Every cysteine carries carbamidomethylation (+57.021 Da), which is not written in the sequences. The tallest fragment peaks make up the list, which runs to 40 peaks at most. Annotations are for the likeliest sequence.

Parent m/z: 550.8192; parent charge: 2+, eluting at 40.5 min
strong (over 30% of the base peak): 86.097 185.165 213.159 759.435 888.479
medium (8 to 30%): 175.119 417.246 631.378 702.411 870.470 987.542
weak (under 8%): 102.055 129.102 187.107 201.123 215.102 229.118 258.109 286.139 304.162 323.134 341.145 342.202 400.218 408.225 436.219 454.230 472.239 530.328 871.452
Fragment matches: 175.119 y1 +R; 304.162 y2 +E; 417.246 y3 +L; 530.328 y4 +L; 631.378 y5 +T; 702.411 y6 +A; 759.435 y7 +G; 888.479 y8 +E; 987.542 y9 +V; 213.159 b2 +IV; 342.202 b3 +E; 400.218 y3-NH3; 870.470 y8-H2O; 871.452 y8-NH3; 185.165 a2; 201.123 int VE-CO; 229.118 int VE; 258.109 int EGA; 286.139 int VEG; 86.097 immonium L/I; 102.055 immonium E
ID: IVEGATLLER
Confidence in the match: 0.99
Modified residues: none; Mass error: +0.1 ppm; Intensity explained: 95%; Bond coverage: 9 of 9; Protein: Enoyl reductase (ER) domain-containing protein (SMACR_00250, A0A8S9A423); Protein positions: 379-388; Protein's organism: Sordaria macrospora; Neutral mass: 1099.624 Da

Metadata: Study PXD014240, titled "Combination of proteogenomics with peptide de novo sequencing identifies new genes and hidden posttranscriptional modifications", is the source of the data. Sample origin: Sordaria macrospora. Experimental condition: strain: R19027 (wild type); genotype: wild type; genome: PRJNA391581; material: mycelium; time: 7 days; medium: BMM liquid medium; method: trypsin digestion, pH 8. Digestion was done with trypsin.